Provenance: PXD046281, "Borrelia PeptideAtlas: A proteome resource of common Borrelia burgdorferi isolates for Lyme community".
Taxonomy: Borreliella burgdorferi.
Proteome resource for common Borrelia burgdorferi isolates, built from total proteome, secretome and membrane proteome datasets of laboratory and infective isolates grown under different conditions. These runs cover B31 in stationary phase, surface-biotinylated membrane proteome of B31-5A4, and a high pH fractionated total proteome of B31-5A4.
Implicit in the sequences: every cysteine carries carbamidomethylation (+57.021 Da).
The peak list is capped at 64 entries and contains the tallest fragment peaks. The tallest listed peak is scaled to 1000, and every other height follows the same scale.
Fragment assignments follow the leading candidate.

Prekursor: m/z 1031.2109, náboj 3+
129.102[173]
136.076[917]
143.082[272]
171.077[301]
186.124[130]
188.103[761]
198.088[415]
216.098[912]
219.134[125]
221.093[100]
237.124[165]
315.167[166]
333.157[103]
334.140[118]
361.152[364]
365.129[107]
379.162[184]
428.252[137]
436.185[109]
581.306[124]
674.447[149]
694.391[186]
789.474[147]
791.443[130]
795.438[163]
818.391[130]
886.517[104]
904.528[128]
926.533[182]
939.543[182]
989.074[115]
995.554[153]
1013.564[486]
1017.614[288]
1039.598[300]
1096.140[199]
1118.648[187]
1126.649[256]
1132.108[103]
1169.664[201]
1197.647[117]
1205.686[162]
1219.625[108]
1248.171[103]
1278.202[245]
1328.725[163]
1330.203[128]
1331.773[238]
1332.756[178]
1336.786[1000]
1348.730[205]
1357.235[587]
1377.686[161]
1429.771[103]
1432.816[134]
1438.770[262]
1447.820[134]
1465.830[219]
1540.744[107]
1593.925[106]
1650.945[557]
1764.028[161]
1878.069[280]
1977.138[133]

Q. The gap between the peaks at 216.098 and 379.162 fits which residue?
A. A difference of 163.064 is observed; it matches tyrosine (Y), residue mass 163.063.

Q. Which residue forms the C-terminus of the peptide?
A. Leucine or isoleucine, L/I.

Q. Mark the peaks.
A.
ion	m/z
imm. Y	136.076
int(GK)	186.124
a_2	188.103
b_2-H2O	198.088
b_2	216.098
y_2	219.134
int(YG)	221.093
int(TVN)	315.167
b_3-H2O	361.152
int(GCF)	365.129
b_3	379.162
int(LTVN)	428.252
b_4	436.185
y_6	674.447
y_7	789.474
y_8	926.533
y_17^2+	939.543
y_18^2+	989.074
y_9-H2O	995.554
y_9	1013.564
y_19^2+	1039.598
y_20^2+	1096.140
y_10	1126.649
y_21^2+	1169.664
y_23^2+	1278.202
y_24^2+	1328.725
y_12	1336.786
y_25-NH3^2+	1348.730
y_25^2+	1357.235
y_26-H2O^2+	1429.771
y_26^2+	1438.770
y_13-H2O	1447.820
y_13	1465.830
y_14	1593.925
y_15	1650.945
y_16	1764.028
y_17	1878.069
y_18	1977.138

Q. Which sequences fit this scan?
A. NTYGTGCFLTVNIGKEPIISHDKLLTSI
Confidence: 0.99

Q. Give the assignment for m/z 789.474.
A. m/z 789.474 is labelled y_7, which refers to the last 7 residues (DKLLTSI), charge 1+.

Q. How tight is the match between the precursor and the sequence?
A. Computed m/z 1031.2093, giving +1.6 ppm error.

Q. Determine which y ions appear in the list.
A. y2, y6, y7, y8, y9, y10, y12, y13, y14, y15, y16, y17, y18, y19, y20, y21, y23, y24, y25 and y26.

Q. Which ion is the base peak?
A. The ion observed at m/z 1336.786 is y_12. It represents the last 12 residues (PIISHDKLLTSI), charge 1+.